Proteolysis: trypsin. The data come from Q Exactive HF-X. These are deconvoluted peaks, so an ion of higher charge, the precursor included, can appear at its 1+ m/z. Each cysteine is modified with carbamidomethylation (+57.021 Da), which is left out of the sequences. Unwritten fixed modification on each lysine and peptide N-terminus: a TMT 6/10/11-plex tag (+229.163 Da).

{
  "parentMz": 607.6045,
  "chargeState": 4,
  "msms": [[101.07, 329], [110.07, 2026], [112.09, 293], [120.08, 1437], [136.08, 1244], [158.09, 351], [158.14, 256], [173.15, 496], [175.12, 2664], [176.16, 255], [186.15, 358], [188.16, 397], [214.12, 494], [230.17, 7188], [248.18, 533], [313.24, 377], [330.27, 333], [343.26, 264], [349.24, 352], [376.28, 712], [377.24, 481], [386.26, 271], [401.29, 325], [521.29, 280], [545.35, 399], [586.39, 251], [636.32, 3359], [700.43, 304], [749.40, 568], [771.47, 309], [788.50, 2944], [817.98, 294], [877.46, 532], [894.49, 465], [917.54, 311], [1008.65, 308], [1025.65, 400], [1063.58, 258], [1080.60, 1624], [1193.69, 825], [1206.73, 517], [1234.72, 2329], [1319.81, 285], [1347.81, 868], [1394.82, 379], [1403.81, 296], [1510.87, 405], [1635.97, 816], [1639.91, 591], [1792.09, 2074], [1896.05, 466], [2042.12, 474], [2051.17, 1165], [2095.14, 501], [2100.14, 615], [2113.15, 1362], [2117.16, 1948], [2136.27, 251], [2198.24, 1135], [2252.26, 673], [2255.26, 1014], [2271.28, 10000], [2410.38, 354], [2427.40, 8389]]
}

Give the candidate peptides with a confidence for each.
FGSDLQKIYEANAKR
Reliability: almost certain, 99%

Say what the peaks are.
2427.40 p; 230.17 intact tag; 636.32 b4; 788.50 y5; 175.12 y1; 1234.72 b7; 1792.09 y11; 1080.60 y7; 120.08 immonium F; 136.08 immonium Y; 2051.17 y14; 1347.81 b8; 1193.69 y8; 1639.91 b10; 749.40 b5; 877.46 b6; 1206.73 a7; 377.24 b1; 1510.87 b9; 349.24 a1; 158.09 y1-NH3; 101.07 immonium Q; 917.54 y6; 771.47 y5-NH3; 700.43 y4-NH3; 112.09 immonium R-NH3; 1319.81 a8; 521.29 b3; 1063.58 y7-NH3; 586.39 y3-NH3

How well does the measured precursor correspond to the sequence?
The calculated m/z equals 607.6045; accordingly, the error equals -0.1 ppm.